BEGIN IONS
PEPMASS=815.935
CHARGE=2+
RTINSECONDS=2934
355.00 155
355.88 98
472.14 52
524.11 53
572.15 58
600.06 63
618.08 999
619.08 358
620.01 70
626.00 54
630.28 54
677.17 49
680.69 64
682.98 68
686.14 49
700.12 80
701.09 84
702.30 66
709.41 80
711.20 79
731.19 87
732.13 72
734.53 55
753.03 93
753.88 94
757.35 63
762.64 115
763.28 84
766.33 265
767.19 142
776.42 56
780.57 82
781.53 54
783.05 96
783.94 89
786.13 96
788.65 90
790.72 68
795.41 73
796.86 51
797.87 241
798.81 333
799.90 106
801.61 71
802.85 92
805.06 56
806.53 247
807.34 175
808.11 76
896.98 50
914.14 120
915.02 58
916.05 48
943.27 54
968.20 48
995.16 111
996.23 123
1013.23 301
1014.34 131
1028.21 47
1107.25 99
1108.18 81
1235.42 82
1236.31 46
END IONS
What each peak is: y5 at 618.08 | y6 +I at 731.19 | y9 +FQT at 1107.25 | y10 +Q at 1235.42 | y13++ +PAQ at 766.33 | b5 at 524.11 | b9 at 1013.23 | y5-H2O at 600.06 | y8-NH3 at 943.27 | b9-H2O at 995.16 | b9-NH3 at 996.23 | precursor-H2O++ at 806.53 | y5 M+1 at 619.08 | b9 M+1 at 1014.34 | y9 M+1 at 1108.18 | y10 M+1 at 1236.31
Ranking:
- VPAQQFQTIPTC(cam)IK: good, 90%
Molecular formula: C73H119N19O21S
Bonds covered: 5 of 13

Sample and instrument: Proteolytic enzyme: trypsin. Fragmented using CID. The fragment scans are low resolution (about ±0.5 m/z).